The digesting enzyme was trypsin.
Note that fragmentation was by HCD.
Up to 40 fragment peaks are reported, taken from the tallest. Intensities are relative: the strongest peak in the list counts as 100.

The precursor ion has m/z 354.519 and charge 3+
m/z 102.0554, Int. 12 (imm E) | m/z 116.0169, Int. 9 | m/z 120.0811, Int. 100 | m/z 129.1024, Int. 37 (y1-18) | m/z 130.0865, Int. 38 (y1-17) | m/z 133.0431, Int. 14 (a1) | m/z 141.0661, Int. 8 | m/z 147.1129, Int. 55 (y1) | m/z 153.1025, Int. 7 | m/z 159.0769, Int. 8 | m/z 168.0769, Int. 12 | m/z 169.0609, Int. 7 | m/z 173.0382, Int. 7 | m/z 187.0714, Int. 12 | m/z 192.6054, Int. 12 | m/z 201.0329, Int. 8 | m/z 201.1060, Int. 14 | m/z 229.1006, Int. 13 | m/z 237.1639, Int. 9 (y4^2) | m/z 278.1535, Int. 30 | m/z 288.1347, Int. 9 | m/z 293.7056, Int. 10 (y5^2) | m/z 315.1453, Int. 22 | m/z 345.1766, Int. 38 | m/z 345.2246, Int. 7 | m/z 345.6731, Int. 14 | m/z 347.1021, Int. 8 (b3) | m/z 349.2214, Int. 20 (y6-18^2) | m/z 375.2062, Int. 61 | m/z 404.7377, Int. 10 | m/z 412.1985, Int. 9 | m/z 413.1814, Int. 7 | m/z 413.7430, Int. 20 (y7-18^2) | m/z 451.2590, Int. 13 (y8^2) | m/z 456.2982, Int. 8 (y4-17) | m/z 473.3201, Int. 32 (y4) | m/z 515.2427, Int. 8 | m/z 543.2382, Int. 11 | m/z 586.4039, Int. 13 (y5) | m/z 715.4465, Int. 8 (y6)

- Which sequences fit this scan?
  C[Carbamidomethyl]GEELGRLK, probability 99%

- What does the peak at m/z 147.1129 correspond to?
  The peak at m/z 147.1129 is assigned to y1, which represents the last residue (K), charge 1+.

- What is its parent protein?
  26S proteasome non-ATPase regulatory subunit 8 (PSMD8, P48556), residues 112 to 120.

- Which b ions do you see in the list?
  b3.

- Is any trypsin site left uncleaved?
  Yes; the enzyme missed 1, after R7.